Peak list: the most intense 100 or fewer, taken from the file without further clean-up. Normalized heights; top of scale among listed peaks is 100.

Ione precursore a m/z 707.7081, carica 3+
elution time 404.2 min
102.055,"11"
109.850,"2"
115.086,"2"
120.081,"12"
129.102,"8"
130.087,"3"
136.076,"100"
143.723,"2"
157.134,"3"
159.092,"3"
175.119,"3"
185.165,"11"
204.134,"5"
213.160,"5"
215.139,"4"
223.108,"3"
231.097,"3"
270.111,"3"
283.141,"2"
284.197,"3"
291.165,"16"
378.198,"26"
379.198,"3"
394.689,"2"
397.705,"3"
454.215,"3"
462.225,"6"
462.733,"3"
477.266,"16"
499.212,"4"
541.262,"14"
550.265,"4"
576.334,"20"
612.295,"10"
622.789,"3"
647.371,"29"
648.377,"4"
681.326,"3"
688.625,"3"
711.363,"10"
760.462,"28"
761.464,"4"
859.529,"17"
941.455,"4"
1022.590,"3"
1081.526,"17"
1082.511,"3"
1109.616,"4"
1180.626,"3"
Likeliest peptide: SPNAEIVTEASYVLAVVSSGK, 99%
Mods: none
Formula: C93H153N23O33
Intensity explained: 77%
Cleavages seen: 14 of 20
Protein match: Importin subunit alpha (TRIADDRAFT_56212, B3RXH6)
Location: 127-147
Observed mass: 2120.102 Da
Marked peaks: y2 = 204.134, y3 = 291.165, y4 = 378.198, y5 = 477.266, y6 = 576.334, y7 = 647.371, y8 = 760.462, y9 = 859.529, y10 = 1022.590, y11 = 1109.616, b5 = 499.212, b6 = 612.295, b7 = 711.363, b9 = 941.455, y1-H2O = 129.102, y1-NH3 = 130.087, int IV-CO = 185.165, int IV = 213.160, int TE = 231.097, int PNA = 283.141, int VLA = 284.197, Imm-E = 102.055, Imm-Y = 136.076, y4 13C = 379.198, y7 13C = 648.377, y8 13C = 761.464

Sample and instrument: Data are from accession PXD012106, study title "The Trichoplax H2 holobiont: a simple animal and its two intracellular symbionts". The sample was obtained from Trichoplax sp. H2. Proteolysis: trypsin. Acquired on Q Exactive with HCD.